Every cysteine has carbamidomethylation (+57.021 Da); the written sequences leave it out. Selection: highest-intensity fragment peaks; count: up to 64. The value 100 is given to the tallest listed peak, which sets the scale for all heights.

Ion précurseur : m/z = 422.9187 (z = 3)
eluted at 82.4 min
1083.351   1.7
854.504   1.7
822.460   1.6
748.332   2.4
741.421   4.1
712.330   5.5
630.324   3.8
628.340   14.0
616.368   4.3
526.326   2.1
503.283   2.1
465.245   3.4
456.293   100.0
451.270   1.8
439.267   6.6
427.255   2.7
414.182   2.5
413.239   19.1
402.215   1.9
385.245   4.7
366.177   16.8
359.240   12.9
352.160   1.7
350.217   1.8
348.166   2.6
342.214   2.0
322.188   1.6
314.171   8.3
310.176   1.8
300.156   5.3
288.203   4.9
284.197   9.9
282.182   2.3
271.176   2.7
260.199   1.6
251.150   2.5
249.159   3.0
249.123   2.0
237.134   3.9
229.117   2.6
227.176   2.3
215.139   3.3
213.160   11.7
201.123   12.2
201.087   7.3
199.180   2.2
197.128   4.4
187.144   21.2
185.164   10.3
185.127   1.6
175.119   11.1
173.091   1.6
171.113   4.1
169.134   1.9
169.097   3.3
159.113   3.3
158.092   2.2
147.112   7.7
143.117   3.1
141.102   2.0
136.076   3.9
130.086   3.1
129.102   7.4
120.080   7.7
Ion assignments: int PA-28 = 141.102 | int VA-28 = 143.117 | y1-17 = 158.092 | int PA = 169.097 | int VA = 171.113 | int AE-28 = 173.091 | y1 = 175.119 | int AL = 185.127 | a2 = 185.164 | int IL-28 = 199.180 | int AE = 201.087 | b2 = 213.160 | int IL = 227.176 | y2-17 = 271.176 | int PAL = 282.182 | b3 = 284.197 | y2 = 288.203 | int VAE = 300.156 | int AEI = 314.171 | y3-17 = 342.214 | y3 = 359.240 | a4 = 385.245 | b4 = 413.239 | int AEIL = 427.255 | y4-17 = 439.267 | y4 = 456.293 | b5 = 526.326 | y6 = 628.340 | y7 = 741.421 | y8 = 854.504
Proposed peptides: {"IVAEILGDPALR": "high"}
Mods: none
Precursor error: -0.1 ppm
Intensity explained: 64%
Backbone bonds with an ion: 9 of 11
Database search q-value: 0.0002
Precursor neutral mass: 1265.734 Da

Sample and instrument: Experimental condition: organism: Cuerna striata; material: spermatostyles (pooled from several males); extract: SDS-PAGE gel slice, in-gel tryptic digest; fraction: gel slice 3. The protein sample was treated with trypsin for digestion. Measured on Orbitrap Fusion Lumos.